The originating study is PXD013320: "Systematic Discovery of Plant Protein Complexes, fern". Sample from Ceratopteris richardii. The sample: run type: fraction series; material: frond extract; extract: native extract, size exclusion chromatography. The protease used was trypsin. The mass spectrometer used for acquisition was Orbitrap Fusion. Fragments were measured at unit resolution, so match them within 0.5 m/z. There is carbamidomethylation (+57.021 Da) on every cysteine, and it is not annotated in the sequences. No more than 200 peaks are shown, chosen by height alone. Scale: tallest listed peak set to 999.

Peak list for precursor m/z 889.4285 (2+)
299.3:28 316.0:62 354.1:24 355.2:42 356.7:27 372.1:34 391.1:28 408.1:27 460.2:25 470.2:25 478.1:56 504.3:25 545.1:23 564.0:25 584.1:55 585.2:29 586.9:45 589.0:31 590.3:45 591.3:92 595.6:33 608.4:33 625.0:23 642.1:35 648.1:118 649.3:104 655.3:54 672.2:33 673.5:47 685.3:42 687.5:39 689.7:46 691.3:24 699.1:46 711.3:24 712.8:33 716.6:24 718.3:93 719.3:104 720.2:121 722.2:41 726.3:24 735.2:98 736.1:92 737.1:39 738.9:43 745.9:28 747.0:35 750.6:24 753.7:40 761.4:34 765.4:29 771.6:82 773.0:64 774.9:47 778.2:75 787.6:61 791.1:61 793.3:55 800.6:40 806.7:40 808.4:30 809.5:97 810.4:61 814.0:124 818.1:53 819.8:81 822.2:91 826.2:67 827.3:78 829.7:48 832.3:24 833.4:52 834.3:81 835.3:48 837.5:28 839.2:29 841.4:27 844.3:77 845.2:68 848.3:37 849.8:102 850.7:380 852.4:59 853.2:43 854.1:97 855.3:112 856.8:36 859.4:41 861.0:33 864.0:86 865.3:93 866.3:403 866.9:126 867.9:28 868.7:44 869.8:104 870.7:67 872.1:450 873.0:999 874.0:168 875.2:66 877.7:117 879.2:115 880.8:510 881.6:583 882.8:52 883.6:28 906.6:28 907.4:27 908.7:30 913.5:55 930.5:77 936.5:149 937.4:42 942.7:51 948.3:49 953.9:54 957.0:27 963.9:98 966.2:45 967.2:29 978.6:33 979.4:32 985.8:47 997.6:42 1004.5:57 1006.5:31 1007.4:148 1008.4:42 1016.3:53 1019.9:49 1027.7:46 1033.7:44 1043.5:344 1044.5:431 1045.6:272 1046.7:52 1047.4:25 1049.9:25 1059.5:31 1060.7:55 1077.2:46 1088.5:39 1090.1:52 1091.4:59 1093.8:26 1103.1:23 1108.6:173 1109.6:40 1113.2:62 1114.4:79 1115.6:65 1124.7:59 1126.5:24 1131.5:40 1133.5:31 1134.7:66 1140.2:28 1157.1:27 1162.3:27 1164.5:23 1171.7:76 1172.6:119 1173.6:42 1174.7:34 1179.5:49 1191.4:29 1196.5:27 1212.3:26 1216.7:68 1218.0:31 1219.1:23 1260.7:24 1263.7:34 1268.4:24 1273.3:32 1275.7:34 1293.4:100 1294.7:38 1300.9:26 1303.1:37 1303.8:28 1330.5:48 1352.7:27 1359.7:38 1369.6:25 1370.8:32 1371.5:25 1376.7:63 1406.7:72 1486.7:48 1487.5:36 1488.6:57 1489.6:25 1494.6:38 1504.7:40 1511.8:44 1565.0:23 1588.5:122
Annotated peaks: y3 +SER (391.1) | y4 +I (504.3) | y5 +S (591.3) | y6 +G (648.1) | y7 +A (719.3) | y8 +N (833.4) | y10 +PI (1043.5) | y13 +WEQ (1486.7) | b3 +QYW (478.1) | b5 +EQ (735.2) | b6 +P (832.3) | b8 +IN (1059.5) | b3-H2O (460.2) | b5-NH3 (718.3) | b12-H2O (1369.6) | precursor-H2O(2+) (880.8) | y13 iso1 (1487.5)
Rank 1: QYWEQPINAGSISER [very likely, 90%]
Modifications: none; Precursor mass error: -0.4 ppm; Bonds covered: 10 of 14; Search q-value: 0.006; From protein: Uncharacterized protein (KP509_36G003400, A0A8T2QAA8); Residues: 189-203; Protein's organism: Ceratopteris richardii; Measured neutral mass: 1776.842 Da; Order taken from the database: Q1-Y2, E4-Q5, S13-R15